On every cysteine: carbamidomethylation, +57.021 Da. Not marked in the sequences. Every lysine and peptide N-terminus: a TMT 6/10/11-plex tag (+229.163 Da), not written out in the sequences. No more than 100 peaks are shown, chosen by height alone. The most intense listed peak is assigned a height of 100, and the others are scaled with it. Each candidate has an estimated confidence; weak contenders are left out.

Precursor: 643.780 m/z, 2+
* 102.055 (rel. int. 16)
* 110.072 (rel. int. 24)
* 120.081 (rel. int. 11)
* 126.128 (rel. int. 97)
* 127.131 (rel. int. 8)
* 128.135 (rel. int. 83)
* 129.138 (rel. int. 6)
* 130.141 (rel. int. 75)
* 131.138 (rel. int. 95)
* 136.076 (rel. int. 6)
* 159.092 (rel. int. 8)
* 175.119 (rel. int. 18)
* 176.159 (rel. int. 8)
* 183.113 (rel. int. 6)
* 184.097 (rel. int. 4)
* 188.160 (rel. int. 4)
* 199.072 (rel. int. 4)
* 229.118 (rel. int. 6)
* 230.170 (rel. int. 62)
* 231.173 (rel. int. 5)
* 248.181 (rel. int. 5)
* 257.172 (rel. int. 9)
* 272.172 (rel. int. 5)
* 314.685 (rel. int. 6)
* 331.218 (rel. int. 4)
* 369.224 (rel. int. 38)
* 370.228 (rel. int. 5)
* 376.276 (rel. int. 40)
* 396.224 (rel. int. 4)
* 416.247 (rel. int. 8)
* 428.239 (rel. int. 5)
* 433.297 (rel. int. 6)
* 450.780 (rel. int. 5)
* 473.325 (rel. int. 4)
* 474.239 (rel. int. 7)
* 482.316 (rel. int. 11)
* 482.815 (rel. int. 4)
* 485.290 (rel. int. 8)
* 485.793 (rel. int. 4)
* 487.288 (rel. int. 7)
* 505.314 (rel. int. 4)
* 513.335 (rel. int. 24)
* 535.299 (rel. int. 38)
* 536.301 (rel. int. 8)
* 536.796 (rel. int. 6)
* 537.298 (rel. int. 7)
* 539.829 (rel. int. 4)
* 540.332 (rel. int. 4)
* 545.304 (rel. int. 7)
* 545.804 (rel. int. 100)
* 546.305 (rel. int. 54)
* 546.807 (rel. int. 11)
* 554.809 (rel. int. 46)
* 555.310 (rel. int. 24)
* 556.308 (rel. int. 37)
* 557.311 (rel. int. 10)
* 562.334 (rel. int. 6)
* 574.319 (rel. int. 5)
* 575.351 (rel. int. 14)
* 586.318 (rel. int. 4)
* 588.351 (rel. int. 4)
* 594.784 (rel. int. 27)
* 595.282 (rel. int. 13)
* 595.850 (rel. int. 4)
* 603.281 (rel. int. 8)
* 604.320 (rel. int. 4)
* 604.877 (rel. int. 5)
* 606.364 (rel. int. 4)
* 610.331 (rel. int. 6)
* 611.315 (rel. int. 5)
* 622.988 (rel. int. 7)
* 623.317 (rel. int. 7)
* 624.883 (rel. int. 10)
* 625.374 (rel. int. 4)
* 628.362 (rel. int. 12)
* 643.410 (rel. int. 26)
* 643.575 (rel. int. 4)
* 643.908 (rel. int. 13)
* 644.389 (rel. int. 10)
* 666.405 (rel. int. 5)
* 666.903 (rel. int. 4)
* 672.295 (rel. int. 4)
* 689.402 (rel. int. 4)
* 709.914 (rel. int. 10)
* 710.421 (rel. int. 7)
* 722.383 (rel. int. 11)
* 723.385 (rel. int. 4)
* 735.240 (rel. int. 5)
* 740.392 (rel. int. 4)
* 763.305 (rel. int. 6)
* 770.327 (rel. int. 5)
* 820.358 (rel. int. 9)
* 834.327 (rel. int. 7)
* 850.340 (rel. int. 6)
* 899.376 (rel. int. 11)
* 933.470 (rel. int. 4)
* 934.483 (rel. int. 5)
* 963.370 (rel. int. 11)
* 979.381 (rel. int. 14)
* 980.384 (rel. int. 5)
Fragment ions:
126.128 → tag reporter
127.131 → tag reporter
128.135 → tag reporter
129.138 → tag reporter
130.141 → tag reporter
131.138 → tag reporter
159.092 → Imm-W
175.119 → y(1)
230.170 → intact tag
231.173 → intact tag 13C
272.172 → y(2)
369.224 → y(3)
370.228 → y(3) 13C
416.247 → b(1)
487.288 → b(2)
535.299 → y(5)-H3PO4
536.301 → y(5)-H3PO4 13C
556.308 → b(3)-H3PO4
557.311 → b(3)-H3PO4 13C
594.784 → precursor-H3PO4++
595.282 → precursor-H3PO4++ 13C
820.358 → b(5)-H3PO4
Top candidate: WAS(+79.97)PS(+79.97)PPR
Match confidence: very strong, 99%
Modifications: phosphorylation on S3 and phosphorylation on S5
Chemical formula: C49[13C]4H82N13[15N]O19P2
Intensity explained: 45%
Bond coverage: 5 of 7
Protein's organism: Mus musculus
Measured neutral mass: 1285.545 Da
Order not shown by the fragments: S3-S5

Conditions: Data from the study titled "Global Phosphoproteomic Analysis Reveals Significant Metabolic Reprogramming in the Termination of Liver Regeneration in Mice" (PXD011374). The sample material stems from Mus musculus. Protein digestion was performed with trypsin. The mass spectrometer used was Q Exactive Plus, with HCD as the fragmentation method.